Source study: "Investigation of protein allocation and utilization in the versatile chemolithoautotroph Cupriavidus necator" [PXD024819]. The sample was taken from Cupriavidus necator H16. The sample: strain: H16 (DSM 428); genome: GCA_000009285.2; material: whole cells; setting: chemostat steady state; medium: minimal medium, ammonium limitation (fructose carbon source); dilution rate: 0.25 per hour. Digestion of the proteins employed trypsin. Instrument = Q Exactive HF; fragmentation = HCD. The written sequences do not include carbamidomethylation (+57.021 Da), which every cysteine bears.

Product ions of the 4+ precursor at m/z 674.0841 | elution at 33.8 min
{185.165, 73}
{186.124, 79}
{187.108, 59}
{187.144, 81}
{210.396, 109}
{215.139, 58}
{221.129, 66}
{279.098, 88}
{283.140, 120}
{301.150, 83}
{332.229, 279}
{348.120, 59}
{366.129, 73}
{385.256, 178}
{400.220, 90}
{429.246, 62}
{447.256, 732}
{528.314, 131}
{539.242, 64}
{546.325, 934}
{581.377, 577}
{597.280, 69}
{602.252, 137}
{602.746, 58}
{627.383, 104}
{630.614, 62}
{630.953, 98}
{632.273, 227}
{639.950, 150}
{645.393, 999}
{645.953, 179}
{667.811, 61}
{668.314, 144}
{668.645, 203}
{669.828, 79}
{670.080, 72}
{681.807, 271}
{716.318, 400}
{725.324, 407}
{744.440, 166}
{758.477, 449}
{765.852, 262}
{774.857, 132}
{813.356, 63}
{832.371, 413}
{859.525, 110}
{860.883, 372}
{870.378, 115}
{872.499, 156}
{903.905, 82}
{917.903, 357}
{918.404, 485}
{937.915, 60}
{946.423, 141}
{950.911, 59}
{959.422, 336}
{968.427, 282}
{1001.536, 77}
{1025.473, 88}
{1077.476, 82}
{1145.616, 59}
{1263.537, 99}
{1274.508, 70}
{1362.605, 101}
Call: YDSVHGRFDGEVSVDGNTLVVN(deam)GKK (confidence 70%)
Observed mass: 2692.307 Da
Annotation:
internal GK	186.12
internal SV	187.11
internal TL-CO	187.14
internal TL	215.14
b2+	279.10
internal N(deam)GK	301.15
y3+	332.23
b3-H2O+	348.12
b3+	366.13
internal VN(deam)GK	400.22
y4-H2O+	429.25
y4+	447.26
b9++	539.24
y5+	546.33
b5+	602.25
b11++	632.27
y6+	645.39
b18+++	645.95
prec-NH3++++	669.83
prec-NH3++++ 13C	670.08
b12++	681.81
b13-H2O++	716.32
b13++	725.32
y7+	758.48
b14-H2O++	765.85
b14++	774.86
b15++	832.37
y8+	859.53
b16++	860.88
b17++	917.90
b17++ 13C	918.40
b18-H2O++	959.42
b18++	968.43
b9+	1077.48
y11+	1145.62
b11+	1263.54
b12+	1362.61